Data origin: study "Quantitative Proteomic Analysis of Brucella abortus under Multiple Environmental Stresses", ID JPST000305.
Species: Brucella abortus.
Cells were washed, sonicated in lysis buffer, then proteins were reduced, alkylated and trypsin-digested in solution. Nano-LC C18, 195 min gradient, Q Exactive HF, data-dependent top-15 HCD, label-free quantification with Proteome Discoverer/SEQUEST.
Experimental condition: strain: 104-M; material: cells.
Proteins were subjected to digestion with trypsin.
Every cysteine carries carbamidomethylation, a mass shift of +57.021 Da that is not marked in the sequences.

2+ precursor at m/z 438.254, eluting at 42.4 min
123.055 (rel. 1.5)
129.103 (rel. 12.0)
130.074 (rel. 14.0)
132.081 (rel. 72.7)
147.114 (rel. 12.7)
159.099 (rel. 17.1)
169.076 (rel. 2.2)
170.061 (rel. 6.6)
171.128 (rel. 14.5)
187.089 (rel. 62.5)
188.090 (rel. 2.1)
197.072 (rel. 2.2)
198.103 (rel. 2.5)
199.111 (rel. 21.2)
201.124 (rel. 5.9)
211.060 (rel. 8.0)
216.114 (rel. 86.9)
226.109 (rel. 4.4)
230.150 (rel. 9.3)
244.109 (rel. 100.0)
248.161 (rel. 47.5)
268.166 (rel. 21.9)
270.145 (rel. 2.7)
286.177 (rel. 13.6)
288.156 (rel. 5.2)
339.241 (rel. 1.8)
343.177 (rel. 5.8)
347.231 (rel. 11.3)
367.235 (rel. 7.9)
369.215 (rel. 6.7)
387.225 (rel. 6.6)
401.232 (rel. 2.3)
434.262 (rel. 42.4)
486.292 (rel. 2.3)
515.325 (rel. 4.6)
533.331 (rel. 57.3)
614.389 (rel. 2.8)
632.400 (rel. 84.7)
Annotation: y1 +K (147.114), y2 +T (248.161), y3 +V (347.231), y4 +S (434.262), y5 +V (533.331), y6 +V (632.400), b2 +GW (244.109), b3 +V (343.177), y1-H2O (129.103), y2-H2O (230.150), y5-H2O (515.325), y6-H2O (614.389), y7-NH3 2+ (401.232), a2 (216.114), VT internal (201.124), VVS-H2O internal (268.166), SVT-H2O internal (270.145), VVS internal (286.177), SVT internal (288.156), VSVT internal (387.225)
Likeliest peptide: GWVVSVTK [99%]
Formula: C41H66N10O11
Calculated monoisotopic mass: 874.4913 Da
Protein: Oxidoreductase, short-chain dehydrogenase/reductase family (BruAb2_0953, Q576U9)
Taxon: Brucella abortus
Measured neutral mass: 874.493 Da